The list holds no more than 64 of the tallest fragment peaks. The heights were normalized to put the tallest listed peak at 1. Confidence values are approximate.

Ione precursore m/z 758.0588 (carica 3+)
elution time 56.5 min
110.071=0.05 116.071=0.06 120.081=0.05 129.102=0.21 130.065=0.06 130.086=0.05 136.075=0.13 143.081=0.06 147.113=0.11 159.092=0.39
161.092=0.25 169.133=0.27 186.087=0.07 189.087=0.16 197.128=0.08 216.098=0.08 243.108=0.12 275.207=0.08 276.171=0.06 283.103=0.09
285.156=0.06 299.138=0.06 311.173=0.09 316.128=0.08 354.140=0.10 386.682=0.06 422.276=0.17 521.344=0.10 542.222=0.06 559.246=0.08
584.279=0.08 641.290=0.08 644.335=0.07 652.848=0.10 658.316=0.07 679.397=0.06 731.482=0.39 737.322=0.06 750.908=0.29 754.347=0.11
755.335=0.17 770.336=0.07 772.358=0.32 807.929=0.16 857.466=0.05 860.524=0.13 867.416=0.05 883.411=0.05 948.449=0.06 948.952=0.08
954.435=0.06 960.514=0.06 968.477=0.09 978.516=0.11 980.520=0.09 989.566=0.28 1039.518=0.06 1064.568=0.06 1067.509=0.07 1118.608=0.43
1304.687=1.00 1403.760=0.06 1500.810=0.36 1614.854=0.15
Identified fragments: y1 +K at 147.113, y2 +K at 275.207, y3 +F at 422.276, y4 +V at 521.344, y6 +PI at 731.482, y7 +E at 860.524, y8 +E at 989.566, y9 +E at 1118.608, y10 +W at 1304.687, y10^2 at 652.848, y11 +V at 1403.760, y12 +P at 1500.810, y12^2 at 750.908, y13 +N at 1614.854, y13^2 at 807.929, y14^2 +V at 857.466, y17^2 +GNA at 978.516, b2 +TS at 189.087, b6 at 559.246, b7 +V at 658.316, b8 +N at 772.358, b10 +PV at 968.477, y1-H2O at 129.102, y1-NH3 at 130.086, y10-NH3^2 at 644.335, b3-H2O at 299.138, b6-NH3 at 542.222, b7-NH3 at 641.290, b8-H2O at 754.347, b8-NH3 at 755.335, a2 at 161.092, internal PV-CO at 169.133, internal QG at 186.087, internal PV at 197.128, internal SQ at 216.098, internal GNA at 243.108, internal FK at 276.171, internal NAV at 285.156, internal VNP at 311.173, internal WE at 316.128, internal PVWEEE at 770.336, imm F at 120.081, imm W at 159.092
Best hit: TSQGNAVNPVWEEEPIVFKK (99%)
Mods: none | Monoisotopic mass: 2271.1535 Da | Explained intensity: 83% | Bonds covered: 15 of 19 | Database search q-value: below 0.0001 | Order taken from the database: T1-S2, G4-A6, P15-I16

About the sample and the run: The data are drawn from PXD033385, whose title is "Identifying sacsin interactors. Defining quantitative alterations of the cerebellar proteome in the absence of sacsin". The study's record names Homo sapiens and Mus musculus. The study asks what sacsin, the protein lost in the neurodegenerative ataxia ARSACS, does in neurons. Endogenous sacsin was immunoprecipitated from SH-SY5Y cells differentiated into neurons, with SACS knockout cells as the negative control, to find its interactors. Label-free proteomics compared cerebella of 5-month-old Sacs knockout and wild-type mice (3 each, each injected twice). Sample conditions: strain: C57BL/6; material: cerebellum; genotype: Sacs knockout; extract: whole tissue lysate (8 M urea); method: Orbitrap Exploris 480. Peptides were produced with trypsin as the protease. Acquired with HCD fragmentation.